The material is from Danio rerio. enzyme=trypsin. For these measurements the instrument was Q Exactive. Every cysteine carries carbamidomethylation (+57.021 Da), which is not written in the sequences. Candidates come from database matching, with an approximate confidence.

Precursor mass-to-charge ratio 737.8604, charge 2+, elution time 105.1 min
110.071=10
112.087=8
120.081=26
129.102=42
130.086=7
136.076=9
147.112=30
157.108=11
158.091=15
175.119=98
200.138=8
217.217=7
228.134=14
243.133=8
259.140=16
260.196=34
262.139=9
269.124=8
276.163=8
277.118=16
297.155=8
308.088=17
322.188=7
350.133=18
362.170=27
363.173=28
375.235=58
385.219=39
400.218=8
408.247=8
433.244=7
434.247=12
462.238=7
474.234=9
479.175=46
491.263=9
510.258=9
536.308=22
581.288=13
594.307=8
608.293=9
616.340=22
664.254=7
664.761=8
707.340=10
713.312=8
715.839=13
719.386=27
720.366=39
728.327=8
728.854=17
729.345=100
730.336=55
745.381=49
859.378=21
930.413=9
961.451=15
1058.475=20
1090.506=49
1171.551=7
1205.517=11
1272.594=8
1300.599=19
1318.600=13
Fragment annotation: 112.087 -> immonium R-NH3; 157.108 -> y1-H2O; 158.091 -> y1-NH3; 175.119 -> y1; 243.133 -> int. LE; 385.219 -> b3; 400.218 -> y3-NH3; 616.340 -> y5; 713.312 -> b6-NH3; 728.854 -> parent-H2O^2+; 729.345 -> parent-NH3^2+; 730.336 -> b6; 745.381 -> y6; 859.378 -> b7; 930.413 -> b8; 961.451 -> y8; 1058.475 -> b9; 1090.506 -> y9; 1171.551 -> b10; 1205.517 -> y10; 1300.599 -> b11; 1318.600 -> y11
Putative peptide: RLDETDEAQLER - high, 99%
PTMs: none; Formula: C59H99N19O25; Precursor error: +0.2 ppm; Explained intensity: 47%; Bond coverage: 10 of 11; From protein: Titin isoform X1 (ttn.1, A0AC58GHJ4); Protein positions: 867-878; Species: Danio rerio; Neutral mass: 1473.706 Da